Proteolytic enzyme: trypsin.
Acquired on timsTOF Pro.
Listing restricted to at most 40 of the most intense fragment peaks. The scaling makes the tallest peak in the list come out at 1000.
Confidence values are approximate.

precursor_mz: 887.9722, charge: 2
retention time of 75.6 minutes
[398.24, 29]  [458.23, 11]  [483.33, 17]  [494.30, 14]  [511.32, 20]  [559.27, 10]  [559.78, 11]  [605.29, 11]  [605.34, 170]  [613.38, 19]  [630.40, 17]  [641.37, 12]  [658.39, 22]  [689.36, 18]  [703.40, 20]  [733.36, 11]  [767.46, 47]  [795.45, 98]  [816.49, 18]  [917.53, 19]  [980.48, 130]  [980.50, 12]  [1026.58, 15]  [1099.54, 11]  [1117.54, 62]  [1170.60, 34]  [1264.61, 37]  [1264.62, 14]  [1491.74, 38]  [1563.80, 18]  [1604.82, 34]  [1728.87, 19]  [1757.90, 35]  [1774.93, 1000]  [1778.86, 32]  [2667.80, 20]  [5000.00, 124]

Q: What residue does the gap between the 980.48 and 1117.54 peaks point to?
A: Gap of 137.06 observed, consistent with residue mass 137.06 for histidine (H).

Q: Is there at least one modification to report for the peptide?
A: Nope.

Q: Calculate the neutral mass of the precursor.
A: 1773.930 Da, the result of (m/z minus 1.00728) times 2.

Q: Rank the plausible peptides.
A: GLLNIFHPYDPVAYR (confidence 0.99)

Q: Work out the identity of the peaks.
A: 605.34 y5, 980.48 y8 +PYD, 1117.54 y9 +H, 559.27 y9^2, 1264.61 y10 +F, 689.36 y11^2 +I, 1491.74 y12 +N, 1604.82 y13 +L, 398.24 b4, 511.32 b5 +I, 658.39 b6 +F, 795.45 b7 +H, 1170.60 b10 +PYD, 1099.54 y9-18, 494.30 b5-17, 641.37 b6-17, 483.33 a5, 630.40 a6, 767.46 a7, 1774.93 precursor

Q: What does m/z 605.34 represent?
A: m/z 605.34 is due to y5, that is, the last 5 residues (PVAYR), charge 1+.

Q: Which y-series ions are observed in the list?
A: y5, y8, y9, y10, y11, y12 and y13.

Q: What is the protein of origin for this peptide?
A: DDHD domain-containing protein (XAT740_LOCUS19780, A0A814R8I2, Adineta ricciae), residues 681 to 695 (not unique: other genes encoding it, 10).